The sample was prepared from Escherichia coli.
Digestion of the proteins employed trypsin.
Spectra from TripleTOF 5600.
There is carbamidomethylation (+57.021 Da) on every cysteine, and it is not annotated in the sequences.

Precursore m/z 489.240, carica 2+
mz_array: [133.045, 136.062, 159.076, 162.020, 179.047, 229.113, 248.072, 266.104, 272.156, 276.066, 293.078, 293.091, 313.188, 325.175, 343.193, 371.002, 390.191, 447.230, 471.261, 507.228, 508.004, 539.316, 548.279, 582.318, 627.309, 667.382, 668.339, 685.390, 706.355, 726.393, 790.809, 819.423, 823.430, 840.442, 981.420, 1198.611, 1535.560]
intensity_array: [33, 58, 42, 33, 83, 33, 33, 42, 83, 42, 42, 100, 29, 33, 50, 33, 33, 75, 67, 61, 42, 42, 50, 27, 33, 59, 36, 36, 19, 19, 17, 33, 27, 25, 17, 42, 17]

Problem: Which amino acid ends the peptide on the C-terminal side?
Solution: Cysteine (C)

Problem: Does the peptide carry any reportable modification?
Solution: No modification to report.

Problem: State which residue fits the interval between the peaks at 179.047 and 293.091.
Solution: The spacing of 114.044 matches asparagine (N), whose residue mass is 114.043.

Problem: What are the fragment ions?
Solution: {"179.047": "y1", "293.091": "y2", "507.228": "y4", "159.076": "b2", "272.156": "b3", "343.193": "b4", "471.261": "b5", "685.390": "b7", "276.066": "y2-NH3", "667.382": "b7-H2O", "313.188": "int(LAQ)"}

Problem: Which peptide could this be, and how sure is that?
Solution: SALAQTINC (almost certain)

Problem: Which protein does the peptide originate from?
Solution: Shikimate kinase 2 (aroL, P0A6E3), residues 166 to 174.

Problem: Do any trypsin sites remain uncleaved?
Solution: None.